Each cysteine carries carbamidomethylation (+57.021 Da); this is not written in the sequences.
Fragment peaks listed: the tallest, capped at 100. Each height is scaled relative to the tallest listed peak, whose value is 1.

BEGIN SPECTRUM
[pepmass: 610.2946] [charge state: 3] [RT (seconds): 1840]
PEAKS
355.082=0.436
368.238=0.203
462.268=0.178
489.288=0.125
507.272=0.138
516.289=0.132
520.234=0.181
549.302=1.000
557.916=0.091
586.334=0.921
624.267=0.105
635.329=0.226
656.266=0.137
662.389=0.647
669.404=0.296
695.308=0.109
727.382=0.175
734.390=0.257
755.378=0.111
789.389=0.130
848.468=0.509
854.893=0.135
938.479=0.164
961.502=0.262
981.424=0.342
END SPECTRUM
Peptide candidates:
* SKGM(+15.99)GDFGGQWLSSVTR - 0.90
Mods: oxidation on M4
Chemical formula: C78H121N23O26S
Theoretical neutral mass: 1827.8574 Da
Mass error: +2.5 ppm
Bond coverage: 4 of 16
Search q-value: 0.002
Residues the ladder does not order: S1-Q10, S14-R17
Peak assignments:
m/z 462.268: y4
m/z 549.302: y5
m/z 662.389: y6
m/z 848.468: y7
m/z 981.424: b10

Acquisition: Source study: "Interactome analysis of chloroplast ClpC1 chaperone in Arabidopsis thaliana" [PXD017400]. organism=Arabidopsis thaliana. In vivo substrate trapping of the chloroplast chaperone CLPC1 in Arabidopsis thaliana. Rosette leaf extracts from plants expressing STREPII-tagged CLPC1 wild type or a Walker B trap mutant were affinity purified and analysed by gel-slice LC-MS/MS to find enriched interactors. Proteolytic enzyme: trypsin. MS used: Q Exactive.